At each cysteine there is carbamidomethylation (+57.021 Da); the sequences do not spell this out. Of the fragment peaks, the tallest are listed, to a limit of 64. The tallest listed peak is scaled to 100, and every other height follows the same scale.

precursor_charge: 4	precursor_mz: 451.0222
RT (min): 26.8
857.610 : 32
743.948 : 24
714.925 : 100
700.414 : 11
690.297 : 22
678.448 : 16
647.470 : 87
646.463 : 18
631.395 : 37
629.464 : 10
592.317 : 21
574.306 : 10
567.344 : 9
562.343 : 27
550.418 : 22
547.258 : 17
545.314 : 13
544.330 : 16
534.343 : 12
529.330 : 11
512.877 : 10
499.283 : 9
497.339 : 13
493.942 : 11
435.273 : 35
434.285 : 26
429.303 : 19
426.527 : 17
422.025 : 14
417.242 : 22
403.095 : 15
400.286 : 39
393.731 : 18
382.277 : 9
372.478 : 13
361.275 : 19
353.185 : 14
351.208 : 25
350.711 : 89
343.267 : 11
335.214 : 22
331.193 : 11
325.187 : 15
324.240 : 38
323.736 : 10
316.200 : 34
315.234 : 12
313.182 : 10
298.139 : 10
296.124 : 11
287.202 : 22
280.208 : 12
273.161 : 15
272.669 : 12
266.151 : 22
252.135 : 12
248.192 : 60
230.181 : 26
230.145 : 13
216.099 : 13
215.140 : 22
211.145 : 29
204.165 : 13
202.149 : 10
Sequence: TNK(+4.03)S(+79.97)PEAK(+4.03)PLPGK(+4.03)LPK(+4.03) - firm
PTMs: a SILAC label on K3, phosphorylation on S4, a SILAC label on K8, a SILAC label on K13 and a SILAC label on K16 | Molecular formula: C77H118[2H]16N21O25P | Monoisotopic mass: 1800.0602 Da | Error: -0.3 ppm | Explained intensity: 36% | Bonds covered: 7 of 15 | Protein: 28S rRNA (cytosine(4447)-C(5))-methyltransferase (NOP2, P46087) | Protein's organism: Homo sapiens | Neutral mass: 1800.060 Da
Fragment annotation:
mz,ion
216.099,b2
230.181,y2-H2O
248.192,y2
287.202,internal-PGK(+4.03)
298.139,internal-PEA
324.240,y6 2+
331.193,b3-NH3
343.267,y3-H2O
361.275,y3
400.286,internal-LPGK(+4.03)
417.242,b4-H3PO4
426.527,precursor-H3PO4 4+
429.303,y8 2+
497.339,internal-PLPGK(+4.03)
529.330,y14 3+
550.418,y5
567.344,y15 3+
647.470,y6
678.448,y13-H3PO4 2+
857.610,y8

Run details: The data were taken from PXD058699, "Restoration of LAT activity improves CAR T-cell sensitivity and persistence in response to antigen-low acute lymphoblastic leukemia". Organism(s): Homo sapiens. Experimental condition: strain: Jurkat (CD22BBz CAR clone) co-incubated with NALM6; material: cells; time: 15 min co-incubation; extract: phosphopeptides (TiO2 and Fe-NTA enrichment); fraction: high pH fraction 6. Enzyme used for proteolysis: trypsin. These are HCD spectra acquired on Q Exactive HF-X.